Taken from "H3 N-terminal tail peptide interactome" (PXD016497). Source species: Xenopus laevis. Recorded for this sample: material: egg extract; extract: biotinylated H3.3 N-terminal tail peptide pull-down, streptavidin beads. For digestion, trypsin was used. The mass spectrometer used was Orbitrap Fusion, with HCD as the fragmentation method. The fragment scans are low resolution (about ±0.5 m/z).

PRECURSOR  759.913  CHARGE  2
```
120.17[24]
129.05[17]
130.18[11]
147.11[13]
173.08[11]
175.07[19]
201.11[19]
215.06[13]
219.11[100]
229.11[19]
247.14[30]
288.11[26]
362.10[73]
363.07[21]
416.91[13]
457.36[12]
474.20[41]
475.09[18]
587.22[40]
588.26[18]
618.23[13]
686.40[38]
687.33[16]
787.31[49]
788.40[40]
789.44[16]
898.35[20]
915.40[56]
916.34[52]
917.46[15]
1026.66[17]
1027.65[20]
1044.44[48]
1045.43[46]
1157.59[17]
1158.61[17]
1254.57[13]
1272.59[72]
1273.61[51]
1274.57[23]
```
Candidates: {"FVDLEQTVIGEIR": 0.99}
Modified residues: none; Monoisotopic mass: 1517.8090 Da; Matched intensity: 65%; Bonds covered: 10 of 12; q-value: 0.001; Observed mass: 1517.811 Da; Specificity: one end was not made by the enzyme; Order not shown by the fragments: F1-V2, G10-E11
Marked peaks:
y(1)	175.07
a(2)	219.11
b(2)-H2O	229.11
b(2)	247.14
y(2)	288.11
b(3)	362.10
b(3) 13C	363.07
y(4)	474.20
y(5)	587.22
y(5) 13C	588.26
y(6)	686.40
y(6) 13C	687.33
y(7)	787.31
y(8)-NH3	898.35
y(8)	915.40
y(9)	1044.44
y(10)	1157.59
y(11)-H2O	1254.57
y(11)	1272.59
y(11) 13C	1273.61